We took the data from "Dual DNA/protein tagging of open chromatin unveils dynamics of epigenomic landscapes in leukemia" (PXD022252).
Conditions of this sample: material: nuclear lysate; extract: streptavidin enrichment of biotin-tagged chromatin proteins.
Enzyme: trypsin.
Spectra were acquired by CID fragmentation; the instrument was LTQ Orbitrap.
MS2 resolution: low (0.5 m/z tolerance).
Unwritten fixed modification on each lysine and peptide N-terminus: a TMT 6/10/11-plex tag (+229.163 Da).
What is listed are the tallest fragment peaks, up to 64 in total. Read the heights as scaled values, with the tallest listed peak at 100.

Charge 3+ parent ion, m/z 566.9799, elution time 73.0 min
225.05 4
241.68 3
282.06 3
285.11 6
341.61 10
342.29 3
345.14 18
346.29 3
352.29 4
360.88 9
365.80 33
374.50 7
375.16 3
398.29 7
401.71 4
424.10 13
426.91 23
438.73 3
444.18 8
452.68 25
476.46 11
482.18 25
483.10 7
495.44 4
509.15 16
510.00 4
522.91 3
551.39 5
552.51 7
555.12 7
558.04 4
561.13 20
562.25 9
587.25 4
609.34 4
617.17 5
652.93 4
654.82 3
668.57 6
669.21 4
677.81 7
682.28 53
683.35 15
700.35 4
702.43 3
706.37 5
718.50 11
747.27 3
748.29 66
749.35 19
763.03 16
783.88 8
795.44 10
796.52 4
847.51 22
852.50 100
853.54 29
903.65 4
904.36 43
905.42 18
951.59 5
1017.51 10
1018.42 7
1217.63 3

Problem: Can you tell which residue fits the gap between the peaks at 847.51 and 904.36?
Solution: It works out to 56.85, which fits glycine (G) (residue mass 57.02).

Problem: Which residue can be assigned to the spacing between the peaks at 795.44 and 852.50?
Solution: That is a gap of 57.06, so it matches glycine (G) (residue mass 57.02).

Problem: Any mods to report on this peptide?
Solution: The answer is no.

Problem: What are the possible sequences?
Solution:
1) MSNWVGILSHGLR - 99%

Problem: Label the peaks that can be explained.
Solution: 241.68 (y4++); 341.61 (y6++); 345.14 (y3); 398.29 (y7++); 424.10 (b5++); 426.91 (y8++); 444.18 (b6-H2O++ or b6-NH3++); 452.68 (b6++); 476.46 (y9++); 482.18 (y4); 483.10 (y4 13C); 509.15 (b7++); 561.13 (precursor-H2O+++); 609.34 (b9++); 677.81 (b10++); 682.28 (y6); 683.35 (y6 13C); 706.37 (b11++); 748.29 (b4); 749.35 (b4 13C); 763.03 (b12++); 795.44 (y7); 796.52 (y7 13C); 847.51 (b5); 852.50 (y8); 853.54 (y8 13C); 904.36 (b6); 905.42 (b6 13C); 951.59 (y9); 1017.51 (b7); 1018.42 (b7 13C); 1217.63 (b9)